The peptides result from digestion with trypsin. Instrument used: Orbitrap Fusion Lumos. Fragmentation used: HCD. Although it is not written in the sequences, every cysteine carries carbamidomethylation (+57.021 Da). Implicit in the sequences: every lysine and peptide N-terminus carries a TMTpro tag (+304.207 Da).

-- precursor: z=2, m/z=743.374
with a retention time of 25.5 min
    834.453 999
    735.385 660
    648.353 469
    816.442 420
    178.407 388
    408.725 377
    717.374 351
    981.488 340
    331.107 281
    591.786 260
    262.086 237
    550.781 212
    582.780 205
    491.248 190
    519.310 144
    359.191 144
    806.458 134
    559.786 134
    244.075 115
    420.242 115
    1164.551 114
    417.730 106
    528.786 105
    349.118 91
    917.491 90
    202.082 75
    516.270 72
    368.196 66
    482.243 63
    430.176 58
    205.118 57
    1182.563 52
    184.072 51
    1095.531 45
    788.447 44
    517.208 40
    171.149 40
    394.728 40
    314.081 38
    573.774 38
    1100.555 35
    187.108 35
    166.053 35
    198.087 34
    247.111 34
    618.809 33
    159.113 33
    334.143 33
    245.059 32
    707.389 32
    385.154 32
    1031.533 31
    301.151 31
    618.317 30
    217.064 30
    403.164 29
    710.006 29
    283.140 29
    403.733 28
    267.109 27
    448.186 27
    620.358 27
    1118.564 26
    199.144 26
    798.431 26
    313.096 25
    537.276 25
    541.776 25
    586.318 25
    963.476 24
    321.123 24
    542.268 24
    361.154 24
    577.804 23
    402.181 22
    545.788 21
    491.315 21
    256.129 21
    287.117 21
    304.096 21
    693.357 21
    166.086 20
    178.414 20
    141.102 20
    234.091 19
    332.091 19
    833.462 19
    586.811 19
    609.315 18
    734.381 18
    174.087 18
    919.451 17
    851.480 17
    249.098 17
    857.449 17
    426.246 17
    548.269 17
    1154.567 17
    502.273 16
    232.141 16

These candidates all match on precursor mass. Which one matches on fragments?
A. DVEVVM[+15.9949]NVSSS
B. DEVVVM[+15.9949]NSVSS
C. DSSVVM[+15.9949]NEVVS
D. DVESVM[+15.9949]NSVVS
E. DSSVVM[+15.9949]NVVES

D, peptide DVESVM[+15.9949]NSVVS. The number of matched b and y ions is 3 for A, 2 for B, 3 for C, 9 for D and 1 for E.

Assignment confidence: 99%
Fragment annotation:
205.118  y2+ +VS
420.242  b1+ +D
519.310  b2+ +V
648.353  b3+ +E
735.385  b4+ +S
834.453  b5+ +V
981.488  b6+ +M[+15.9949]
1095.531  b7+ +N
1182.563  b8+ +S
187.108  y2-H2O+
717.374  b4-H2O+
816.442  b5-H2O+
917.491  b6-CH4SO+
963.476  b6-H2O+
1031.533  b7-CH4SO+
1118.564  b8-CH4SO+
1164.551  b8-H2O+
491.315  a2+
620.358  a3+
707.389  a4+
806.458  a5+
1154.567  a8+
171.149  int VV-CO
174.087  int NS-CO
184.072  int NS-H2O
199.144  int VV
202.082  int NS
234.091  int M[+15.9949]N-CO
247.111  int VM[+15.9949]
262.086  int M[+15.9949]N
283.140  int NSV-H2O
301.151  int NSV
331.107  int M[+15.9949]NS-H2O
334.143  int SVM[+15.9949]
349.118  int M[+15.9949]NS
361.154  int VM[+15.9949]N
448.186  int SVM[+15.9949]N